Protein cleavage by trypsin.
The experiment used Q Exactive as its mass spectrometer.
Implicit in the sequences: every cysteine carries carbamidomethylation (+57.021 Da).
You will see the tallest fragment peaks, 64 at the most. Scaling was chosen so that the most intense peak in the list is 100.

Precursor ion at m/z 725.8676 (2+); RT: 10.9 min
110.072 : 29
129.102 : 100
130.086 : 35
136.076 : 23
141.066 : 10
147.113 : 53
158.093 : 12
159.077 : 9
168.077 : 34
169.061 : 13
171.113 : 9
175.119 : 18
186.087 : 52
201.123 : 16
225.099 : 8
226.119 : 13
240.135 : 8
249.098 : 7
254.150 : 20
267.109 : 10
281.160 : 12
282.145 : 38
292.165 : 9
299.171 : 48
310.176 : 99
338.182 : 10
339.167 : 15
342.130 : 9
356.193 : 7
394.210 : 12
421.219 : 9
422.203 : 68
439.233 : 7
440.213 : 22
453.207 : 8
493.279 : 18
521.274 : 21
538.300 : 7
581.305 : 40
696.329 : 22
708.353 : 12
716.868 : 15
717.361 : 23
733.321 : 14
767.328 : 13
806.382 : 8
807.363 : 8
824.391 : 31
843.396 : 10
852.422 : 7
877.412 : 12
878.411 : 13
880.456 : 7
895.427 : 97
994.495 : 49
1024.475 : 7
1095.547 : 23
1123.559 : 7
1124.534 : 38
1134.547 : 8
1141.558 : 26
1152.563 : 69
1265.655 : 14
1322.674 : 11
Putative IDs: {"QGLGTVAQDRDYK": "99%"}
Theoretical neutral mass: 1449.7212 Da
Precursor error: -0.4 ppm
Bond coverage: 11 of 12
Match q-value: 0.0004
Source protein: Plasma membrane major intrinsic protein (PIP1, Q1PCE6)
Position in protein: 19-31
Order not shown by the fragments: R10-D11
Fragment annotation: 147.113 (y1); 310.176 (y2); 581.305 (y4); 696.329 (y5); 824.391 (y6); 895.427 (y7); 994.495 (y8); 1095.547 (y9); 1152.563 (y10); 1265.655 (y11); 1322.674 (y12); 186.087 (b2); 299.171 (b3); 356.193 (b4); 1141.558 (b11); 129.102 (y1-H2O); 130.086 (y1-NH3); 292.165 (y2-H2O); 806.382 (y6-H2O); 807.363 (y6-NH3); 877.412 (y7-H2O); 1134.547 (y10-H2O); 168.077 (b2-H2O); 169.061 (b2-NH3); 281.160 (b3-H2O); 282.145 (b3-NH3); 338.182 (b4-H2O); 339.167 (b4-NH3); 439.233 (b5-H2O); 440.213 (b5-NH3); 538.300 (b6-H2O); 852.422 (b9-H2O); 1123.559 (b11-H2O); 1124.534 (b11-NH3); 158.093 (a2); 716.868 (precursor-H2O^2+); 717.361 (precursor-NH3^2+); 141.066 (int. GT-H2O); 159.077 (int. GT); 171.113 (int. GL); 201.123 (int. TV); 136.076 (immonium Y); 878.411 (y7-H2O isotope)